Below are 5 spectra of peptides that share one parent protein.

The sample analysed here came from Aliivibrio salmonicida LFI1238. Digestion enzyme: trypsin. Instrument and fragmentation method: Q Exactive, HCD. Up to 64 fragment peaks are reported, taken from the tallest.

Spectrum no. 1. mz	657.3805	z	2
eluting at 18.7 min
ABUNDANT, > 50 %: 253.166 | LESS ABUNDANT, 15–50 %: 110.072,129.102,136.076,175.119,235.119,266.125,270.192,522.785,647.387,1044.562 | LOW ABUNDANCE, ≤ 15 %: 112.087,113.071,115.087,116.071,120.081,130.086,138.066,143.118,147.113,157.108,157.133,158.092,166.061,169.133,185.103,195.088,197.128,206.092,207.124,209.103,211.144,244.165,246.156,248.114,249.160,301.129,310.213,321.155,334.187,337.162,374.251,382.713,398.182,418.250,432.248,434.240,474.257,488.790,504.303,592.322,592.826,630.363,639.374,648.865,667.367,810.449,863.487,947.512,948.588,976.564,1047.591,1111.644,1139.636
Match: LRPHYPVLYR
P(correct): 99%
Interpreted peaks:
110.072 → imm H
112.087 → imm R-17
136.076 → imm Y
157.108 → y1-18
158.092 → y1-17
169.133 → internal PV-28
175.119 → y1
197.128 → internal PV
207.124 → internal PH-28
235.119 → internal PH
253.166 → b2-17
270.192 → b2
301.129 → internal HY
310.213 → internal PVL
321.155 → y2-17
334.187 → b5^2+
382.713 → b6^2+
398.182 → internal PHY
432.248 → b7^2+
434.240 → y3-17
474.257 → y7^2+
488.790 → b8^2+
504.303 → b4
522.785 → y8^2+
592.322 → y9-17^2+
592.826 → y9-17^2+ M+1
630.363 → y5-17
639.374 → a5
647.387 → y5
648.865 → precursor-17^2+
667.367 → b5
810.449 → y6
863.487 → b7
947.512 → y7
976.564 → b8
1044.562 → y8
1111.644 → a9
1139.636 → b9
Another precursor seems to contribute: AGHAFNLLDARK/2 at m/z 656.86, with y1 147.113, b3 266.125, b4 337.162, y3 374.251, y9 1047.591

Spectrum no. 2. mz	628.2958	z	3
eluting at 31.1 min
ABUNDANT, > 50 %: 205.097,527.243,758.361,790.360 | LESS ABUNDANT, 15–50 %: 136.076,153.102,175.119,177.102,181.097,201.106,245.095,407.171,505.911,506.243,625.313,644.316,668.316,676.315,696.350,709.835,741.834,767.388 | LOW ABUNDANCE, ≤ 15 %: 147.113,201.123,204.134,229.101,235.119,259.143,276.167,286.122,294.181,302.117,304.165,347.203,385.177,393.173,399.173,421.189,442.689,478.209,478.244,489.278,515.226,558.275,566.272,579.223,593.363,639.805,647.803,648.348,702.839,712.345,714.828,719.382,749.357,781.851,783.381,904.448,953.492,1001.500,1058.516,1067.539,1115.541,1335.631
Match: FGVPM[+15.9949]GYGGPHAAFMATR
P(correct): 99%
Interpreted peaks:
136.076 → imm Y
175.119 → y1
177.102 → a2
205.097 → b2
235.119 → internal PH
245.095 → internal PM[+15.9949]
259.143 → y2-17
276.167 → y2
302.117 → internal PM[+15.9949]G
304.165 → b3
347.203 → y3
421.189 → internal AAFM
478.244 → y4
527.243 → y15^3+
558.275 → y11^2+
579.223 → internal PM[+15.9949]GYGG
625.313 → y5
639.805 → y12^2+
668.316 → y13^2+
696.350 → y6
709.835 → y14-64^2+
741.834 → y14^2+
758.361 → y15-64^2+
767.388 → y7
781.851 → y15-17^2+
790.360 → y15^2+
904.448 → y8
1001.500 → y9
1058.516 → y10
1115.541 → y11
1335.631 → y13

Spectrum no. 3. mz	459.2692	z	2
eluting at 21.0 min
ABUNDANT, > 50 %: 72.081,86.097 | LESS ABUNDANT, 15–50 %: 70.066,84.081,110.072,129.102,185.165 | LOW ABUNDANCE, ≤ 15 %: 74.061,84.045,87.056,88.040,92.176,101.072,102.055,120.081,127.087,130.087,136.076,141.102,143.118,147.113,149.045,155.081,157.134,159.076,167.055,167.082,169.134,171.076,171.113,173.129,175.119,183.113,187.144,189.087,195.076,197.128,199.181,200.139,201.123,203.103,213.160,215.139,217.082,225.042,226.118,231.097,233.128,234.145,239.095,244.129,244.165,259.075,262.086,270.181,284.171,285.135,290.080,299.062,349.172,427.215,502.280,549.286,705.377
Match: VIGVSIDSK
P(correct): 99%
Interpreted peaks:
72.081 → imm V
84.081 → imm K-17
86.097 → imm L/I
88.040 → imm D
129.102 → y1-18
130.087 → y1-17
143.118 → internal IG-28
147.113 → y1
171.113 → internal IG
173.129 → internal SI-28
183.113 → internal SI-18
185.165 → a2
201.123 → internal SI
213.160 → b2
226.118 → internal GVS-18
234.145 → y2
244.129 → internal GVS
270.181 → b3
349.172 → y3
549.286 → y5
705.377 → y7

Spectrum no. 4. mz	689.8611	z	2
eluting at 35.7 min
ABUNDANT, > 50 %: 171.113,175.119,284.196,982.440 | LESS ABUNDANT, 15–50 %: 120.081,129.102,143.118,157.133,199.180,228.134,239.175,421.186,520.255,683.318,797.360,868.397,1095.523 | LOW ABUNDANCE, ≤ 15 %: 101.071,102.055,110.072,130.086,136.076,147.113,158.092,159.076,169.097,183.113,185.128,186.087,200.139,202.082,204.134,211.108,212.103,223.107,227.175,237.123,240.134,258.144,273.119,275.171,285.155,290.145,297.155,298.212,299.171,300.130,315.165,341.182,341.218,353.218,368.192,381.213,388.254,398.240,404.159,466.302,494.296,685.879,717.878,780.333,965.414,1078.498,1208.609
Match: VAILNANYVMDR
P(correct): 99%
Interpreted peaks:
136.076 → imm Y
143.118 → a2
157.133 → internal AI-28
158.092 → y1-17
171.113 → b2
175.119 → y1
185.128 → internal AI
186.087 → internal NA
199.180 → internal IL-28
200.139 → internal LN-28
227.175 → internal IL
228.134 → internal LN
273.119 → y2-17
284.196 → b3
290.145 → y2
298.212 → internal AIL
299.171 → internal LNA
300.130 → internal NAN
341.218 → internal ILN
404.159 → y3-17
421.186 → y3
494.296 → b5-17
520.255 → y4
683.318 → y5
780.333 → y6-17
797.360 → y6
868.397 → y7
965.414 → y8-17
982.440 → y8
1078.498 → y9-17
1095.523 → y9
1208.609 → y10

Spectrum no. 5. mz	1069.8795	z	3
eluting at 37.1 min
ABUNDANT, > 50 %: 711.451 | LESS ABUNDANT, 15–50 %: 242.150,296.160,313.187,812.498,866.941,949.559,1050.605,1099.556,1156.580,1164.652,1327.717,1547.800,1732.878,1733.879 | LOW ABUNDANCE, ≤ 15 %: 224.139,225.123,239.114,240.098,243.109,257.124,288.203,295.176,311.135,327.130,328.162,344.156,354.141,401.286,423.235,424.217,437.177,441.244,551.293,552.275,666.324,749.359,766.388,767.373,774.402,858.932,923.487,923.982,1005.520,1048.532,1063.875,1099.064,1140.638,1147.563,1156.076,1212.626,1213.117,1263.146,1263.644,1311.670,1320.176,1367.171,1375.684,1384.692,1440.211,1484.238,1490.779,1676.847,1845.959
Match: QIAQQNTLNTSYIGQGYYNTHTPNVILR
P(correct): 99%
Interpreted peaks:
224.139 → b2-18
225.123 → b2-17
239.114 → internal TH
242.150 → b2
243.109 → internal QN
257.124 → internal QQ
288.203 → y2
295.176 → b3-18
296.160 → b3-17
313.187 → b3
328.162 → internal AQQ
344.156 → internal QNT
401.286 → y3
423.235 → b4-18
424.217 → b4-17
441.244 → b4
551.293 → b5-18
552.275 → b5-17
666.324 → b6-17
711.451 → y6
766.388 → b7-18
767.373 → b7-17
774.402 → y13^2+
812.498 → y7
866.941 → y15^2+
923.487 → y16^2+
923.982 → y16^2+ M+1
949.559 → y8
1048.532 → y18^2+
1050.605 → y9
1063.875 → precursor-18^3+
1099.064 → y19^2+
1099.556 → y19^2+ M+1
1147.563 → y20-17^2+
1156.076 → y20^2+
1156.580 → y20^2+ M+1
1164.652 → y10
1212.626 → y21^2+
1263.146 → y22^2+
1263.644 → y22^2+ M+1
1320.176 → y23^2+
1327.717 → y11
1375.684 → y24-17^2+
1490.779 → y12
1547.800 → y13
1732.878 → y15
1733.879 → y15 M+1
1845.959 → y16

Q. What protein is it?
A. Glycine dehydrogenase (decarboxylating) (gcvP, B6ES35).

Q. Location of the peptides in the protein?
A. QIAQQNTLNTSYIGQGYYNTHTPNVILR (73-100), FGVPMGYGGPHAAFMATR (271-288), VIGVSIDSK (299-307), VAILNANYVMDR (778-789), LRPHYPVLYR (790-799).

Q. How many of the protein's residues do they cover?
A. Of the 955 residues in the protein, the peptides cover 77, or 8%.